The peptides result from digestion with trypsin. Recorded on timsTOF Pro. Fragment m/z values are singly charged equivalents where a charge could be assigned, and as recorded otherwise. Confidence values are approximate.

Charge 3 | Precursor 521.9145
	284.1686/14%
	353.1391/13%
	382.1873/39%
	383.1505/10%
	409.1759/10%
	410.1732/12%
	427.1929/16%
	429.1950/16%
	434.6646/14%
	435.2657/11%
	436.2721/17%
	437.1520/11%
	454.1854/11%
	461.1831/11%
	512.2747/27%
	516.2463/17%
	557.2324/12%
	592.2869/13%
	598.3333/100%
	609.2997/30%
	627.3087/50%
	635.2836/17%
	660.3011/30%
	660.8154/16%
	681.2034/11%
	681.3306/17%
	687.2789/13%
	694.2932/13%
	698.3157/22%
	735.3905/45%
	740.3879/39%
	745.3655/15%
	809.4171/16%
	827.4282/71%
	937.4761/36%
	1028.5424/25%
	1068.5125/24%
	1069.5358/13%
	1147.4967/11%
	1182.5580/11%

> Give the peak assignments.
435.2657 [y3+], 598.3333 [y4+], 735.3905 [y5+], 937.4761 [y7+], 1068.5125 [y8+], 1182.5580 [y9+], 660.3011 [y10++], 382.1873 [b3+], 698.3157 [b6+], 516.2463 [parent-NH3+++], 383.1505 [internal-HNM], 454.1854 [internal-HNMA]

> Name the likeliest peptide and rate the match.
MIHNMAMHYLFR
Confidence in the match: 99%